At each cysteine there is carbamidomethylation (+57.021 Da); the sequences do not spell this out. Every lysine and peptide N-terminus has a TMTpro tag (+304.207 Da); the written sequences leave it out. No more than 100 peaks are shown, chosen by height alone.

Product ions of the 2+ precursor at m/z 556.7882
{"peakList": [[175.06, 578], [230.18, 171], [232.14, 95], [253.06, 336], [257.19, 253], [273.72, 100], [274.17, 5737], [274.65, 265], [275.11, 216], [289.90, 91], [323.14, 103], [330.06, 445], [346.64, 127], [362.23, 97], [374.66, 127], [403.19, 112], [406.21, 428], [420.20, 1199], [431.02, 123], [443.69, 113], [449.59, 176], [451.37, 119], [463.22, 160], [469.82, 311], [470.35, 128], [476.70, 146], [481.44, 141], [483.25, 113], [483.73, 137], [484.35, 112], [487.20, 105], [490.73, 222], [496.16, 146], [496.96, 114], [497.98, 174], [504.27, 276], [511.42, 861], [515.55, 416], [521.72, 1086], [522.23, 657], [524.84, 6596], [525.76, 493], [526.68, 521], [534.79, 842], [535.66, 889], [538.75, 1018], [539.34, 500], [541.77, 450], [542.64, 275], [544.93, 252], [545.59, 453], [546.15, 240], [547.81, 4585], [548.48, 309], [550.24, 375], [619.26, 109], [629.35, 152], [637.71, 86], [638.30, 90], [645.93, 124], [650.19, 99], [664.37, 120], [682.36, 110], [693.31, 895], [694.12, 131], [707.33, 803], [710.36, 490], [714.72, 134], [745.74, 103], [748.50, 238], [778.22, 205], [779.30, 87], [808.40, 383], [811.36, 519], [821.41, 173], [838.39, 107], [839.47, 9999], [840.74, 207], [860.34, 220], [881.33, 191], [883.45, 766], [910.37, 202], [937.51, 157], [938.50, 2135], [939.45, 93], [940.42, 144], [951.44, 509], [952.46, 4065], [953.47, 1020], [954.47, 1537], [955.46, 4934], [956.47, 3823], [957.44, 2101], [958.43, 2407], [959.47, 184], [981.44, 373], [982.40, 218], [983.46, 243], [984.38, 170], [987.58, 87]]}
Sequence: TGSCEVR
Certainty: 99%
Other contenders: none
Chemical formula: C38[13C]7H78N12[15N]2O16S
Mass error: +0.2 ppm
Backbone bonds with an ion: 5 of 6
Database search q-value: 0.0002
From protein: Alpha-glucosidase (KY5_1123, A0A291Q332)
Position in protein: 254-260
Measured neutral mass: 1111.562 Da
Labelled peaks:
b5	839.47
y2	274.17
precursor-H2O++	547.81
b6	938.50
b4-NH3	693.31
y6	707.33
y1	175.06
a5	811.36
b4	710.36
b1	406.21
b3	550.24
y2-NH3	257.19
b4-NH3 13C	694.12
b6 13C	939.45

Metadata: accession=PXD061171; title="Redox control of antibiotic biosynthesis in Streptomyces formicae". The biological material was derived from Streptomyces formicae. Sample details: material: whole-cell biomass; medium: SFM agar; time: 5 days growth. Digestion: trypsin. MS/MS on Orbitrap Eclipse, fragmentation by CID. Fragment masses are of low resolution, good to about 0.5 m/z.